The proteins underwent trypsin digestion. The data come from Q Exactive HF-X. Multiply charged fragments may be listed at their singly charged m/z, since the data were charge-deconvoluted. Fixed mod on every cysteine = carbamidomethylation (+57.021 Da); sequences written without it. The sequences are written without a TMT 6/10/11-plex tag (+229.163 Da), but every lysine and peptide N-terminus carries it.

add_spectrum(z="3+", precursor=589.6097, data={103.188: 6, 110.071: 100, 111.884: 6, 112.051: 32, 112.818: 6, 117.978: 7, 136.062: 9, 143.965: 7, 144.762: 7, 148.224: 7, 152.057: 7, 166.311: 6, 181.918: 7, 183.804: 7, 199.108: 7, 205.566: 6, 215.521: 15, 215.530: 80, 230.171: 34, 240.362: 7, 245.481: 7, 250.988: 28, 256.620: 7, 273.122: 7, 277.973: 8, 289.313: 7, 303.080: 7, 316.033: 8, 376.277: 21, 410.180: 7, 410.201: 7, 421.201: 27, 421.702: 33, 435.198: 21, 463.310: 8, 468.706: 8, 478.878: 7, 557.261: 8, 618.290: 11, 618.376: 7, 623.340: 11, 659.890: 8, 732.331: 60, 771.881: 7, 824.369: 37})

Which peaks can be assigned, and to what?
376.277 [y(1) +K], 463.310 [y(2) +S], 623.340 [y(3) +C], 618.290 [b(4)], 732.331 [b(5) +N], 435.198 [b(6)++ +H], 110.071 [H immonium], 230.171 [intact tag]

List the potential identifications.
NGGCNHM[+15.9949]QCSK (0.99)